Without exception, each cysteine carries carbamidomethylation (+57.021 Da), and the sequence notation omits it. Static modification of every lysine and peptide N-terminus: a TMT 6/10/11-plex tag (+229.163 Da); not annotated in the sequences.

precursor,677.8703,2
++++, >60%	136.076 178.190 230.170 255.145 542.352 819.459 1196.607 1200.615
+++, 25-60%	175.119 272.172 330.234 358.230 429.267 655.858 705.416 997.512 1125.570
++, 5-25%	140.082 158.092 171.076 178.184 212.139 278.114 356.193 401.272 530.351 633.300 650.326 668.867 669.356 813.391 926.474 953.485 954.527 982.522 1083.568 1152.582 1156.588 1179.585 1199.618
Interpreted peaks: y1 (175.119), y2 (272.172), y5 (650.326), y6 (813.391), y7 (926.474), y8 (997.512), b1 (358.230), b2 (429.267), b3 (542.352), b4 (705.416), b5 (819.459), b6 (982.522), b7 (1083.568), y1-NH3 (158.092), y2-NH3 (255.145), y3-NH3 (356.193), y5-NH3 (633.300), a1 (330.234), a2 (401.272), a6 (954.527), precursor-H2O(2+) (668.867), precursor-NH3(2+) (669.356), int(YN) (278.114), imm(Y) (136.076), whole tag (230.170)
Proposed peptide: QALYNYTPR (99%)
Precursor mass error: +1.2 ppm | Matched intensity: 67% | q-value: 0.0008 | Peptide ends: one end was not made by the enzyme | Order not shown by the fragments: none

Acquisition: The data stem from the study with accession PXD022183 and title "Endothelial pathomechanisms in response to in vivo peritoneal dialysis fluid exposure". The biological source of the sample is Homo sapiens. The study examines how exposure to conventional glucose-based peritoneal dialysis fluid changes the proteome of peritoneal vascular endothelium. Omental arterioles were micro-dissected from biopsies of children on peritoneal dialysis and of age-matched controls with normal renal function, then compared by TMT multiplexed proteomics; a parallel in vitro endothelial cell model tested dialysis fluid with and without alanyl-glutamine. The peptides result from digestion with trypsin. The mass spectrometer used was Q Exactive, with HCD as the fragmentation method.